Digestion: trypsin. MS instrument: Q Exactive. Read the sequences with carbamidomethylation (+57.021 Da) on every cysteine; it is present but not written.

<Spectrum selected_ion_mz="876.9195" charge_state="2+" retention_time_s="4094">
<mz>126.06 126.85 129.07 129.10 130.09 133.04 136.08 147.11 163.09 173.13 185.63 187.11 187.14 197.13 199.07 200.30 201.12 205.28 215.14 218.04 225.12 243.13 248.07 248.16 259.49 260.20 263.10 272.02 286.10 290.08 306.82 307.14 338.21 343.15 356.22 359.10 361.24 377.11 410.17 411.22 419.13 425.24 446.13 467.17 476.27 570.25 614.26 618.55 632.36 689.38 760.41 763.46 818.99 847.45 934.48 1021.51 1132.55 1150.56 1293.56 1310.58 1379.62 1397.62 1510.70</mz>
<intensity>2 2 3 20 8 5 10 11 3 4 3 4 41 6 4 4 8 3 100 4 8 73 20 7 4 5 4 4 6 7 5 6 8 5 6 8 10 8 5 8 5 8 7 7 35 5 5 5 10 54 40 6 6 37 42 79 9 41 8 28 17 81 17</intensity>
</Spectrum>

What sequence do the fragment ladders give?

Taking the precursor at m/z 876.9195 with its charge of 2+, we get a neutral mass of 1751.824 Da.

y ions in order from the C-terminus, measured from water plus a proton (19.018):
y1 147.11: +128.09 = K
y2 260.20: +113.09 = L/I
y3 361.24: +101.04 = T
y4 476.27: +115.03 = D
y? 632.36: +156.09 = a gap that fits R, or G + V (order open)
y? 689.38: +57.02 = G
y? 847.45: +158.07 = a gap that fits A + S, or G + T (order open)
y? 934.48: +87.03 = S
y? 1021.51: +87.03 = S
y? 1150.56: +129.05 = E
y? 1310.58: +160.02 = C(+57.02)
y? 1397.62: +87.04 = S
y? 1510.70: +113.08 = L/I
From the last y ion to the whole peptide (MH+): 242.13 = a gap that fits E + L/I, or K + N (order open)

b ladder as read from the N-terminus, with a proton (1.007) as the base:
b2 243.13: +242.12 = a gap that fits E + L/I, or K + N (order open)
b3 356.22: +113.09 = L/I

Combined: [242.12 Da]LSCESS[158.07 Da]G[156.09 Da]DTLK. These steps give only the mass of each gap. L = Leu or Ile.

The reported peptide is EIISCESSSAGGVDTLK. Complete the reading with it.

The gap of 242.12 is EI, calculated 242.127.
The gap of 158.07 is SA, calculated 158.069.
The gap of 156.09 is GV, calculated 156.090.
Its calculated mass is 1751.825 Da, and the precursor gives 1751.824.

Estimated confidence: 99%
Interpreted peaks: 147.11: y1+, 260.20: y2+, 361.24: y3+, 476.27: y4+, 632.36: y6+, 689.38: y7+, 847.45: y9+, 934.48: y10+, 1021.51: y11+, 1150.56: y12+, 1310.58: y13+, 1397.62: y14+, 1510.70: y15+, 243.13: b2+, 356.22: b3+, 129.10: y1-H2O+, 130.09: y1-NH3+, 1132.55: y12-H2O+, 1293.56: y13-NH3+, 1379.62: y14-H2O+, 225.12: b2-H2O+, 338.21: b3-H2O+, 425.24: b4-H2O+, 215.14: a2+, 129.07: internal AG, 173.13: internal IS-CO, 201.12: internal IS, 248.07: internal SC, 290.08: internal CE, 359.10: internal SCE-H2O, 377.11: internal SCE, 133.04: imm. C(cam)